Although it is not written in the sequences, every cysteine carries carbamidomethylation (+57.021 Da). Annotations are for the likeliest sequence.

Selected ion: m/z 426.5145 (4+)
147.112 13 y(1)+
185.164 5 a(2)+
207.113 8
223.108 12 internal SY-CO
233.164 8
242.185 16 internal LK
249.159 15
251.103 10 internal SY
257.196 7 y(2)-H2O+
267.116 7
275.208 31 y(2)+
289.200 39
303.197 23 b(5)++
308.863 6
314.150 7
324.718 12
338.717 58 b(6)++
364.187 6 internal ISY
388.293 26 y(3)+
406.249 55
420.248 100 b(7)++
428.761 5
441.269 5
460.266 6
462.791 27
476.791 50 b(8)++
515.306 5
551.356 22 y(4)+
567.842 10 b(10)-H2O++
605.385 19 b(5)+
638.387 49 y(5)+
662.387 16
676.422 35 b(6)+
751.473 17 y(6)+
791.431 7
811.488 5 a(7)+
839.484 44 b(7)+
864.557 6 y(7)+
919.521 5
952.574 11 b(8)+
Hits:
1. LVRVHAYIISYLKK (confidence 99%)
Mods: none
Monoisotopic mass: 1702.0294 Da
Bonds covered: 9 of 13
Measured neutral mass: 1702.029 Da
Stretches of unproven order: L1-H5

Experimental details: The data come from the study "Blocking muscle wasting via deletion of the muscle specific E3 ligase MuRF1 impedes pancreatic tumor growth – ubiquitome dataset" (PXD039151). Species of origin: Mus musculus. Conditions of this sample: material: tibialis anterior muscle (pooled); extract: diGly (K-ε-GG) ubiquitin remnant peptide enrichment. The digestion used trypsin. MS/MS on Orbitrap Fusion Lumos, fragmentation by HCD.